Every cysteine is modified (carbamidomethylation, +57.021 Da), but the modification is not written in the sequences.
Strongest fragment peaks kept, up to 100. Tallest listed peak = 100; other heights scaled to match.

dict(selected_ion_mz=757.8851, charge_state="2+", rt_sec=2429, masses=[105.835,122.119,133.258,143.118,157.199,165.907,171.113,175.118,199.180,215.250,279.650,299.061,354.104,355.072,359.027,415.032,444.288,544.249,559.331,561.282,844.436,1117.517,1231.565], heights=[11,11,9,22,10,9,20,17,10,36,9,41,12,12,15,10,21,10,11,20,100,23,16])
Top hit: GILNGSEPVSPASMR
Match confidence: 90%
Formula: C63H107N19O22S
Calculated monoisotopic mass: 1513.7559 Da
Precursor error: -0.2 ppm
Intensity explained: 50%
Measured neutral mass: 1513.756 Da
Order taken from the database: G1-I2, G5-E7, P8-S10, P11-M14
Fragment ions:
m/z 143.12: a2
m/z 171.11: b2
m/z 175.12: y1
m/z 544.25: y5-NH3
m/z 561.28: y5
m/z 844.44: y8
m/z 1117.52: y11
m/z 1231.57: y12

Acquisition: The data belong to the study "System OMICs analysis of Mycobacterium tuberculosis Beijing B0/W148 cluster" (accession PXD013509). In terms of species, the sample is from Mycobacterium tuberculosis. The sample was digested using trypsin. Spectra from Q Exactive.